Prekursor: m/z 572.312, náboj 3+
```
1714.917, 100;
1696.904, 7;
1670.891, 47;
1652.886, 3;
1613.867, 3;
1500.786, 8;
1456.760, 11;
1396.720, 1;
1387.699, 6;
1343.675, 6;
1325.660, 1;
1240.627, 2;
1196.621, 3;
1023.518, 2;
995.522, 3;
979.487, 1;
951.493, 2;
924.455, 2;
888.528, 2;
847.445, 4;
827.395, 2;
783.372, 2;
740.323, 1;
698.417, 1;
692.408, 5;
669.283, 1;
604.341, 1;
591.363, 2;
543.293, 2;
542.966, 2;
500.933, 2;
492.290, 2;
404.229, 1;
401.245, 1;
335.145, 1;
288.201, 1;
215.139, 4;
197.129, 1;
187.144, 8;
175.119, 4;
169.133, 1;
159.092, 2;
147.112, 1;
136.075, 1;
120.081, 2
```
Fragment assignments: 175.119 (y1 +R) | 288.201 (y2 +I) | 492.290 (y4 +FG) | 591.363 (y5 +V) | 692.408 (y6 +T) | 888.528 (y8 +PV) | 1240.627 (y11 +GE[Cation:Ca]K) | 1387.699 (y12 +F) | 1500.786 (y13 +L) | 500.933 (y13+++) | 1613.867 (y14 +L) | 215.139 (b2 +TL) | 827.395 (b7) | 924.455 (b8 +P) | 1023.518 (b9 +V) | 197.129 (b2-H2O) | 187.144 (a2) | 995.522 (a9) | 1714.917 (prec) | 120.081 (imm(F))
Candidate sequences:
* TLLFGEKPVTVFGIR and a calcium ion in place of two protons (+37.947 Da), position not fixed by the fragments - 90%
Measured neutral mass: 1713.914 Da

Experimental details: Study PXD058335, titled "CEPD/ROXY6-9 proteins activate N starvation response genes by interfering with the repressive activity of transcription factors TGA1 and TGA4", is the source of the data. The biological material was derived from Arabidopsis thaliana. Proteolysis was carried out with trypsin. The spectra were recorded on Q Exactive HF. Fragment m/z values are singly charged equivalents where a charge could be assigned, and as recorded otherwise.